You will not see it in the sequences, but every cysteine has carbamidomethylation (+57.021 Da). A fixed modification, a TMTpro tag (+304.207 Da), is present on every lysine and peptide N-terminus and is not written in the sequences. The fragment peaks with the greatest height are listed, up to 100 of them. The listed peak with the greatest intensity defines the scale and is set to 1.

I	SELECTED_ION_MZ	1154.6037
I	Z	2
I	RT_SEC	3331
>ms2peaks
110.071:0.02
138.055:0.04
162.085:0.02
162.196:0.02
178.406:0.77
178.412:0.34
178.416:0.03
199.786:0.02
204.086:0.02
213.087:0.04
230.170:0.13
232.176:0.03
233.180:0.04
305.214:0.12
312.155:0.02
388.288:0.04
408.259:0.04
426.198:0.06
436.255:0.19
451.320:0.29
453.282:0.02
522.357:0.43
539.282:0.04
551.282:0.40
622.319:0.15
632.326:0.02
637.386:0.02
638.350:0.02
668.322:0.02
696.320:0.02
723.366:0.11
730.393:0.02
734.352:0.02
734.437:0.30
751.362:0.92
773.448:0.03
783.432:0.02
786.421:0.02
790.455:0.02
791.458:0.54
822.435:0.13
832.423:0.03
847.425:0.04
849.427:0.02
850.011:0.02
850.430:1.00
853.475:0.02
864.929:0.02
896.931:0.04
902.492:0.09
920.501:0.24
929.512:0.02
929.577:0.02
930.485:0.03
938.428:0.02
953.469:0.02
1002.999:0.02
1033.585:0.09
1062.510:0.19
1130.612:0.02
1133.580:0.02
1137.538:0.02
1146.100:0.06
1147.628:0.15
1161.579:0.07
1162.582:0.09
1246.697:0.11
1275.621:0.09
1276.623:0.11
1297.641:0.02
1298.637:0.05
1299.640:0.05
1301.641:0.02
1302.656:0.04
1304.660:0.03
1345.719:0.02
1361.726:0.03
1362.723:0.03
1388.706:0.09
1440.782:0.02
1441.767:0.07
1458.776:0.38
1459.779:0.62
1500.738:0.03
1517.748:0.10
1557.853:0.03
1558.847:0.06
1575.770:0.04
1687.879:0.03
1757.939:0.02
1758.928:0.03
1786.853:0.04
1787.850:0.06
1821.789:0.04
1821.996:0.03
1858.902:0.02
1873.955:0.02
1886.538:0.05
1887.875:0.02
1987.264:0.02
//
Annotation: 213.09 = internal-PD | 305.21 = cleaved tag | 312.16 = internal-VPD | 408.26 = a1 | 426.20 = internal-PDVN | 436.26 = b1 | 451.32 = y1 | 522.36 = y2 | 539.28 = internal-PDVNI | 551.28 = b2 | 622.32 = b3 | 637.39 = y3 | 668.32 = internal-PDVNIE | 723.37 = a4 | 734.44 = y4 | 751.36 = b4 | 773.45 = y5-H2O | 791.46 = y5 | 822.44 = a5 | 832.42 = b5-H2O | 850.43 = b5 | 902.49 = y6-H2O | 920.50 = y6 | 1033.59 = y7 | 1062.51 = b7 | 1130.61 = y8-NH3 | 1133.58 = a8 | 1146.10 = prec-NH3++ | 1147.63 = y8 | 1161.58 = b8 | 1162.58 = b8 isotope | 1246.70 = y9 | 1275.62 = b9 | 1276.62 = b9 isotope | 1361.73 = y10 | 1362.72 = y10 isotope | 1388.71 = b10 | 1458.78 = y11 | 1459.78 = y11 isotope | 1517.75 = b11 | 1557.85 = y12 | 1757.94 = y14 | 1758.93 = y14 isotope | 1786.85 = b14 | 1787.85 = b14 isotope
Assignment: MDAEVPDVNIEGPDAK
Confidence in the match: 99%
PTMs: only the fixed ones
Calculated mass: 2307.1914 Da
Mass error: +0.6 ppm
Share of listed intensity explained: 74%
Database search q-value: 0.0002
From protein: Neuroblast differentiation-associated protein AHNAK (AHNAK, Q09666)
Position in protein: 1418-1433
Neutral mass: 2307.193 Da
Order not fixed by the main ion series: none

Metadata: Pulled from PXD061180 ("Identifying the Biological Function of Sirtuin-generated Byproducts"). The sample under study is from Homo sapiens. Conditions of this sample: strain: HCT116; material: cell lysate; extract: soluble fraction after 48-58 °C heat gradient; multiplexed treatments: water control, O-acetyl-ADP-ribose, ADP-ribose, nicotinamide, NAD, AMP (1 mM each). The sample was digested using trypsin. The instrument in this experiment was Orbitrap Fusion Lumos; ions were fragmented by HCD.